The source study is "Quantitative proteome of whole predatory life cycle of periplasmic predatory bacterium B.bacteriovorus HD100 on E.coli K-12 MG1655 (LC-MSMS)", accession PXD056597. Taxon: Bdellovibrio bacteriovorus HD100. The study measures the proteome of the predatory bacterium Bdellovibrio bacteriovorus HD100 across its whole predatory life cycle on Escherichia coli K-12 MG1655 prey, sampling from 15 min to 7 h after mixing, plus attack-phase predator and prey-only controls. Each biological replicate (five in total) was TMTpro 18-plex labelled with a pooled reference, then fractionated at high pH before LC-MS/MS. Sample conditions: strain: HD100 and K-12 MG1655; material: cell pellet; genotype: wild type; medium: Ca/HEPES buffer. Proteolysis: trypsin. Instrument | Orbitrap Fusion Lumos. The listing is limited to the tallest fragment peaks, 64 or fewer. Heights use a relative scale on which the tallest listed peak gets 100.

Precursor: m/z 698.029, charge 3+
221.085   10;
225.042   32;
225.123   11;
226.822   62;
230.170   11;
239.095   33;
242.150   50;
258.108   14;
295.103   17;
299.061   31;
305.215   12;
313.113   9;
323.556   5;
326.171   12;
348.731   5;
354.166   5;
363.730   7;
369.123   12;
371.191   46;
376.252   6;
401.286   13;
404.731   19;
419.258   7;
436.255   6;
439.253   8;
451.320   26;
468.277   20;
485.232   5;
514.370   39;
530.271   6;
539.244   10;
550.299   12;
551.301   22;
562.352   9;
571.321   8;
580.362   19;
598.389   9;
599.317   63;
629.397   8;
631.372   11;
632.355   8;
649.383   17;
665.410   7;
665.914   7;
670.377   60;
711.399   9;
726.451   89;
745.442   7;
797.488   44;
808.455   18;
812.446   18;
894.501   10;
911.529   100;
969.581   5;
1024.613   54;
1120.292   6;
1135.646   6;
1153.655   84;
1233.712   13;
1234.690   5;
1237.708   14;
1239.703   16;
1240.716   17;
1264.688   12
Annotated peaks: 451.320 is y1 +K[TMTpro], 580.362 is y2 +E, 711.399 is y3 +M, 808.455 is y4 +P, 404.731 is y4²⁺, 376.252 is b1 +[TMTpro]-A, 562.352 is b3 +SV, 649.383 is b4 +S, 812.446 is b5 +Y, 631.372 is b4-H2O, 305.215 is tag ion
Hits:
  [TMTpro]-ASVSYLEDDPMEK[TMTpro] 0.90
Modified residues: a TMTpro tag on the N-terminus and a TMTpro tag on K13
Matched intensity: 12%
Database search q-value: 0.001
Protein match: Putative transposase (Bd2415, Q6MKH6)
Protein positions: 309-321
Precursor neutral mass: 2091.065 Da
Residues the ladder does not order: S2-V3, L6-D9